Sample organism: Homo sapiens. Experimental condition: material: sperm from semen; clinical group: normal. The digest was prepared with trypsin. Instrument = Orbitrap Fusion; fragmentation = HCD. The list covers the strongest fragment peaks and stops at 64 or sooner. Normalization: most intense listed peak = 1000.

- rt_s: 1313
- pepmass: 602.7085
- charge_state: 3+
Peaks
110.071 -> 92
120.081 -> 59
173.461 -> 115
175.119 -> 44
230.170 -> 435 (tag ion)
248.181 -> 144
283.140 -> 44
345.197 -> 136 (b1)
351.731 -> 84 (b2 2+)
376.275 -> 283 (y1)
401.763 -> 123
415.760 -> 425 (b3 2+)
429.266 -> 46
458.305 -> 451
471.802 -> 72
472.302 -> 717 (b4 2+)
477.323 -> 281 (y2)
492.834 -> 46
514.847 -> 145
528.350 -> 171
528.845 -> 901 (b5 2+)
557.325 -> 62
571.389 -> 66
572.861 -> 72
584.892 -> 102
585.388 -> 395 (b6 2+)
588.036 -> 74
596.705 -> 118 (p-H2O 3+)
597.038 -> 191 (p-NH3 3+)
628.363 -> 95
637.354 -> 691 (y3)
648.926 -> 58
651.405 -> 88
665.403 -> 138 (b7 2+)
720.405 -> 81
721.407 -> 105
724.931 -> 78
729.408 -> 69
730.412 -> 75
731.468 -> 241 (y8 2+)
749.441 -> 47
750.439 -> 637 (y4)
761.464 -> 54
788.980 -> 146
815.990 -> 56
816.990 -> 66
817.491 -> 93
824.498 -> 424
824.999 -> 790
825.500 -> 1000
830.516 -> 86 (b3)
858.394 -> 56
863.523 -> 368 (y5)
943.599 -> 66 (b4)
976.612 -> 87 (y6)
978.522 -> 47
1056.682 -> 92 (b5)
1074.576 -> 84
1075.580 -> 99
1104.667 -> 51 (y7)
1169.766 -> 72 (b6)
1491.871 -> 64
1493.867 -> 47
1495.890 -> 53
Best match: [+229.1629]-DK[+229.1629]QILLC[+57.0215]TK[+229.1629]
ID confidence: 0.99
Formula: C72[13C]12H147N16[15N]3O21S; Backbone bonds with an ion: 8 of 8; Source protein: Dynein regulatory complex subunit 4 (GAS8, O95995); Position in protein: 303-311; Protein's organism: Homo sapiens; Residues the ladder does not order: none